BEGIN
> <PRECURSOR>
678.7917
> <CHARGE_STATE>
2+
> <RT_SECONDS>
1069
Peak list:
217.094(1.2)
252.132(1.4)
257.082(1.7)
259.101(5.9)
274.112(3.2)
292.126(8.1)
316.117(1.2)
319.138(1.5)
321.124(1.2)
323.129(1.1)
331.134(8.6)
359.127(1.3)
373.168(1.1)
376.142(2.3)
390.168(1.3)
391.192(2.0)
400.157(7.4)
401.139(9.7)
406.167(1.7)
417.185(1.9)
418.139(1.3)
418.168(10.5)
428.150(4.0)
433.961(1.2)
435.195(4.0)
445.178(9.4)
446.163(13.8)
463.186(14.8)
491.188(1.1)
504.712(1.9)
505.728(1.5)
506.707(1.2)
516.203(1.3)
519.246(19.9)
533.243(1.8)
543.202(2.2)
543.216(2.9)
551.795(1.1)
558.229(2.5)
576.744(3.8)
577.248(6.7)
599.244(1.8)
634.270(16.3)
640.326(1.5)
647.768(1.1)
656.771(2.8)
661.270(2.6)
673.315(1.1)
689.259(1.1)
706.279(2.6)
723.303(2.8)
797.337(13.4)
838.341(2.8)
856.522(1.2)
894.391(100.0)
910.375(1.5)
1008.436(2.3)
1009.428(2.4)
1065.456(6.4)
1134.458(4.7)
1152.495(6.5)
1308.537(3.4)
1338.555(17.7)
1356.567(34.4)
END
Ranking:
1. GFSGNPYDAGTDR [high, 99%]
Modifications: none
Monoisotopic mass: 1355.5742 Da
Matched intensity: 74%
Bonds covered: 8 of 12
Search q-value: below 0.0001
Precursor neutral mass: 1355.569 Da
Residues whose order the peaks leave open: G1-F2, A9-G10, T11-R13
Fragment assignments: int(SGN) (259.101), b_3-H2O (274.112), b_3 (292.126), b_4-H2O (331.134), y_7-H2O++ (390.168), y_3 (391.192), int(FSGN) (406.167), a_5 (435.195), b_5-H2O (445.178), b_5-NH3 (446.163), b_5 (463.186), y_9++ (504.712), y_5 (519.246), y_10++ (533.243), b_6-NH3 (543.216), y_11++ (576.744), y_6 (634.270), b_7-NH3 (706.279), b_7 (723.303), y_7 (797.337), b_8 (838.341), y_8 (894.391), y_9 (1008.436), y_10 (1065.456), y_11-H2O (1134.458), y_11 (1152.495), precursor (1356.567)

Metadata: For digestion, trypsin was used.